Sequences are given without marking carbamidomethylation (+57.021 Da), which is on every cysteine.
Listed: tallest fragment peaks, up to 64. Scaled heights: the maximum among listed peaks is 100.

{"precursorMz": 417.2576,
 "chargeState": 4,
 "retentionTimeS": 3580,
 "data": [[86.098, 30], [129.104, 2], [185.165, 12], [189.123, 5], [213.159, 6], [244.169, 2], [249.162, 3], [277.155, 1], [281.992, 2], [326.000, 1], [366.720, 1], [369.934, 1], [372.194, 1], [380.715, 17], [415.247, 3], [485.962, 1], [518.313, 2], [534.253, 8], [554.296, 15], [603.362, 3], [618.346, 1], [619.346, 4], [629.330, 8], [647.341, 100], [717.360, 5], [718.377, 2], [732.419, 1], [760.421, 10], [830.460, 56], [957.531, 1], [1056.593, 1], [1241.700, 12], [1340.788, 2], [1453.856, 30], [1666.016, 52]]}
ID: LVLVGKVGENVNIRR
Est. probability: 90%
Other contenders: none
Elemental formula: C73H132N24O20
Monoisotopic mass: 1665.0050 Da
Precursor mass error: -2.2 ppm
Intensity explained: 37%
Cleavages seen: 6 of 14
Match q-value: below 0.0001
Protein's organism: Pseudomonas fluorescens
Measured neutral mass: 1665.001 Da
Residues whose order the peaks leave open: G5-K6, G8-R15
Fragment assignments:
m/z 86.098: imm L/I
m/z 185.165: a2
m/z 213.159: b2
m/z 518.313: y14+++
m/z 957.531: y8
m/z 1056.593: y9
m/z 1241.700: y11
m/z 1340.788: y12
m/z 1453.856: y13
m/z 1666.016: precursor

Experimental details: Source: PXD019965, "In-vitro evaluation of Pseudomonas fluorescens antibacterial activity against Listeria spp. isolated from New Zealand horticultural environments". The sample analysed here came from Pseudomonas fluorescens. Conditions of this sample: material: cells; medium: BHI broth; time: 24 h growth; extract: whole-cell lysate, tryptic digest. Digestion: trypsin. The measurements were made on TripleTOF 6600.